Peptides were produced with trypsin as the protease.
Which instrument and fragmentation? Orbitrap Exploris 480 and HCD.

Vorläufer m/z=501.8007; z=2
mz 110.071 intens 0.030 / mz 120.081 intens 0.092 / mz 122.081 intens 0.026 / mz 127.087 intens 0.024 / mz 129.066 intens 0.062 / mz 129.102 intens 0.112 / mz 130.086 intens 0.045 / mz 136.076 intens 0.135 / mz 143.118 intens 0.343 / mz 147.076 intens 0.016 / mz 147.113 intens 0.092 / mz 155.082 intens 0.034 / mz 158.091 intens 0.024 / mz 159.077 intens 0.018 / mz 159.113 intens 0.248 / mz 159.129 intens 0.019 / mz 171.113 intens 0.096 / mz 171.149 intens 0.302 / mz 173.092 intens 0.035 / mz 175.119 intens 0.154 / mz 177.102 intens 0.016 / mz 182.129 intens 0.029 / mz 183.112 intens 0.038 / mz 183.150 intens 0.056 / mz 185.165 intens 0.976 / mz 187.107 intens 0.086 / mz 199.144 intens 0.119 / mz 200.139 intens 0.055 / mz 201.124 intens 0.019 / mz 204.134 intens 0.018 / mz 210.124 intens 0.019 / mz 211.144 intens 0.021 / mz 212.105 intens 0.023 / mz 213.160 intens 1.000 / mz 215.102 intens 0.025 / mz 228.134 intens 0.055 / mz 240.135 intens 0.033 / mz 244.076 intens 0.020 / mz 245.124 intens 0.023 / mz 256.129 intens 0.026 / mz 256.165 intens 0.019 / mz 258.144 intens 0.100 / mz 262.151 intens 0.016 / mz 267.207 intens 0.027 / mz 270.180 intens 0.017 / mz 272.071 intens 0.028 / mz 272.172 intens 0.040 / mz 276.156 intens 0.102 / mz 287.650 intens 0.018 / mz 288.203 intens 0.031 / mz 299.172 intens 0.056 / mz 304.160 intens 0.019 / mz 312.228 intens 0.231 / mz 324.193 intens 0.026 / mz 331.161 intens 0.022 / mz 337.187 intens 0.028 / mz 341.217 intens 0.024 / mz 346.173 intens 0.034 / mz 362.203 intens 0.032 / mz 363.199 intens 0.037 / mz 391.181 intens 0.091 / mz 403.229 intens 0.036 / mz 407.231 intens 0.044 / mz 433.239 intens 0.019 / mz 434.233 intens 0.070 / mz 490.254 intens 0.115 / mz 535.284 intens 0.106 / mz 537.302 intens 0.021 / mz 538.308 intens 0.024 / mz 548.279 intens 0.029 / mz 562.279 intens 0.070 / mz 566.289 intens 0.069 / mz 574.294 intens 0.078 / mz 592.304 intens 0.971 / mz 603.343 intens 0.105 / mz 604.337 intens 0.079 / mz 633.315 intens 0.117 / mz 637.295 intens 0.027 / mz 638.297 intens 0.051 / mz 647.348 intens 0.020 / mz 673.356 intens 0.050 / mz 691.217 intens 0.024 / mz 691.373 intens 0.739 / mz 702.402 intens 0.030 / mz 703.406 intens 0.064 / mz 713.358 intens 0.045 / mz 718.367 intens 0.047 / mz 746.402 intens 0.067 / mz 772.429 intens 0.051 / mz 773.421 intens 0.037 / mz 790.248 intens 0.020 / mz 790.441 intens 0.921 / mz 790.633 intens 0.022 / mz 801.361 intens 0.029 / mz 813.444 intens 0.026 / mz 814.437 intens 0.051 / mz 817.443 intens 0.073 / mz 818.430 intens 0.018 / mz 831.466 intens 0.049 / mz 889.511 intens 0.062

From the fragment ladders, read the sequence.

Precursor (2+) at m/z 501.8007: neutral mass 1001.587 Da.

Take water plus a proton (19.018) as the start and read the y series from the C-terminus:
y1 175.119: +156.101 = R
y2 262.151: +87.032 = S
y3 363.199: +101.048 = T
y4 434.233: +71.034 = A
y5 535.284: +101.051 = T
y6 592.304: +57.020 = G
y7 691.373: +99.069 = V
y8 790.441: +99.068 = V
y9 889.511: +99.070 = V
From the last y ion to the whole peptide (MH+): 113.08 = L/I

The b ladder begins at 1.007 (a proton) and is read from the N-terminus:
b2 213.160: +212.153 = maybe L/I + V; order not shown
b3 312.228: +99.068 = V

LVVVGTATSR is the matched peptide, and its calculated mass is 1001.587 Da. Caveat: nothing in these steps tells L from I.

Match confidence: high
Marked peaks: {"155.08": "int. TA-H2O", "158.09": "y_1-NH3", "159.08": "int. GT", "171.15": "int. VV-CO", "173.09": "int. TA", "175.12": "y_1", "185.17": "a_2", "199.14": "int. VV", "213.16": "b_2", "240.14": "int. VGT-H2O", "245.12": "y_2-NH3", "256.17": "int. VVG", "258.14": "int. VGT", "262.15": "y_2", "287.65": "y_6-H2O++", "312.23": "b_3", "331.16": "int. GTAT", "337.19": "y_7-H2O++", "346.17": "y_3-NH3", "363.20": "y_3", "434.23": "y_4", "535.28": "y_5", "574.29": "y_6-H2O", "592.30": "y_6", "673.36": "y_7-H2O", "691.37": "y_7", "772.43": "y_8-H2O", "773.42": "y_8-NH3", "790.44": "y_8", "889.51": "y_9"}
Further peaks fit a co-eluting peptide: AVQVIVDEK/2 at m/z 500.79, with y_1 147.11, b_2 171.11, y_2 276.16, b_3 299.17, y_3 391.18, y_4 490.25, y_6 702.40